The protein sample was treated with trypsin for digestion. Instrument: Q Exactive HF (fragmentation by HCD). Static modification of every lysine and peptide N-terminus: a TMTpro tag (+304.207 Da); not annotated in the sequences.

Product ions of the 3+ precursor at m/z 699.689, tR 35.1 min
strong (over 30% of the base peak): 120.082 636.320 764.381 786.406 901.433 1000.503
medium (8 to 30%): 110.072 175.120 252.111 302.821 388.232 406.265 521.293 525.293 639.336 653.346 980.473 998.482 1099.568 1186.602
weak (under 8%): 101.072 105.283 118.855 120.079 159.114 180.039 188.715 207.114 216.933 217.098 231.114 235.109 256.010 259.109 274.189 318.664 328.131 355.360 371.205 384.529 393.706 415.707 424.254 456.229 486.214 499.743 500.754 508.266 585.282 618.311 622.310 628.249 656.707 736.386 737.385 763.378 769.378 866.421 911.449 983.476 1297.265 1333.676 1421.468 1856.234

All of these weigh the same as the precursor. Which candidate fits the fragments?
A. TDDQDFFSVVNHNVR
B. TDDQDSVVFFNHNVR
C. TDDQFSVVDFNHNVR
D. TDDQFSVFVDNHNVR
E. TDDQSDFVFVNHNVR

Candidate C. b and y ions with a match: 10 for A, 12 for B, 19 for C, 16 for D and 10 for E.

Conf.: near certain
Peak assignments: 120.08 is imm(F); 764.38 is b4; 636.32 is b3; 786.41 is y6; 901.43 is y7; 1000.50 is y8; 521.29 is b2; 980.47 is b6-H2O; 639.34 is y5; 525.29 is y4; 1186.60 is y10; 998.48 is b6; 406.27 is b1; 1099.57 is y9; 175.12 is y1; 110.07 is imm(H); 252.11 is int. NH; 388.23 is y3; 983.48 is y8-NH3; 217.10 is int. FS-H2O; 911.45 is b5; 101.07 is imm(Q); 618.31 is b3-H2O; 235.11 is int. FS; 769.38 is y6-NH3; 622.31 is y5-NH3; 393.71 is y6^2; 736.39 is a4; 500.75 is y8^2; 207.11 is int. FS-CO; 1333.68 is y11; 508.27 is y4-NH3; 274.19 is y2; 371.21 is y3-NH3